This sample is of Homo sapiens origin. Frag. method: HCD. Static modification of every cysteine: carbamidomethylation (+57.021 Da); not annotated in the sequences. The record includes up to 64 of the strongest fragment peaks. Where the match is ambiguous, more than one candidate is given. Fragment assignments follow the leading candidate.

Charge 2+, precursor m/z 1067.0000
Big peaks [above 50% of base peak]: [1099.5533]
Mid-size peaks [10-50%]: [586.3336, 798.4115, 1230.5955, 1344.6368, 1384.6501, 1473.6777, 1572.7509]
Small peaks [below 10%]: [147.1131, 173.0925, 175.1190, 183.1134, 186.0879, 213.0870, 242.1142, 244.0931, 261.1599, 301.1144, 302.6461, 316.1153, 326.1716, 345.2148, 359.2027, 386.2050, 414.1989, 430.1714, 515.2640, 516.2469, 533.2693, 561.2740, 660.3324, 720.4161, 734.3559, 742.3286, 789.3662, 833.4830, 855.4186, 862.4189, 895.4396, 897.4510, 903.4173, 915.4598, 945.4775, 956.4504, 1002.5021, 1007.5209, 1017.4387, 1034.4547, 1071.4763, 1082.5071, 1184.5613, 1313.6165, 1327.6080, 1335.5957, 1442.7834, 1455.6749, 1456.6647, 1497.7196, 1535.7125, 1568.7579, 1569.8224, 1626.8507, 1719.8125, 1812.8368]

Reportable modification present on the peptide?
No reportable modification.

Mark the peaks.
359.2027,y3
586.3336,y5
798.4115,y7
945.4775,y8
1002.5021,y9
1099.5533,y10
1230.5955,y11
1344.6368,y12
1473.6777,y13
1572.7509,y14
1719.8125,y15
186.0879,b3
301.1144,b4
414.1989,b5
561.2740,b6
660.3324,b7
903.4173,b9
1034.4547,b10
1335.5957,b13
1327.6080,y12-NH3
1455.6749,y13-H2O
1456.6647,y13-NH3
1017.4387,b10-NH3
386.2050,a5
533.2693,a6
213.0870,internal-PD
244.0931,internal-EN
261.1599,internal-LF

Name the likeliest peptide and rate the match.
GGADLFVENMPGFPDNIRPS
Match probability: 99%

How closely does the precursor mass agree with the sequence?
Against the calculated m/z of 1067.0071, the error is -6.7 ppm.

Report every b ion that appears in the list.
b3, b4, b5, b6, b7, b9, b10 and b13.